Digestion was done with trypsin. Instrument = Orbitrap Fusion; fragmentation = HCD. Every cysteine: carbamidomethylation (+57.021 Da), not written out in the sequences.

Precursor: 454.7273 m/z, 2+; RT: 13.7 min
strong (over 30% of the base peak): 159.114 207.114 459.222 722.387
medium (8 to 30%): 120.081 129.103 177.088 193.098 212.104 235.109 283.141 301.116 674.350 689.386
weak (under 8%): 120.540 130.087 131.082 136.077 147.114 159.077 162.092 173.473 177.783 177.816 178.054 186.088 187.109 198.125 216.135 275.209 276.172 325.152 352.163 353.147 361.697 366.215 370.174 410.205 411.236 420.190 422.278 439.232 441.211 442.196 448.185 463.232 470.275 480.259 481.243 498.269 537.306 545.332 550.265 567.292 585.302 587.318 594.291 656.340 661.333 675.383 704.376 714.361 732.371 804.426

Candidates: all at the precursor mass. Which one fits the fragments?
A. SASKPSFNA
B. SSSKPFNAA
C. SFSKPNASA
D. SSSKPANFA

C, which is SFSKPNASA.

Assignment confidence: 0.99
Peak assignments:
207.11 → a2
459.22 → y5
674.35 → y7
283.14 → internal PNA
177.09 → y2
120.08 → Imm-F
235.11 → b2
212.10 → internal PN
370.17 → internal PNAS
732.37 → b7
216.14 → internal SK
159.08 → y2-H2O
441.21 → y5-H2O
656.34 → y7-H2O
587.32 → y6
186.09 → internal NA
704.38 → a7
714.36 → b7-H2O
661.33 → b6
411.24 → internal KPNA
410.21 → b8^2
442.20 → y5-NH3
198.13 → internal SK-H2O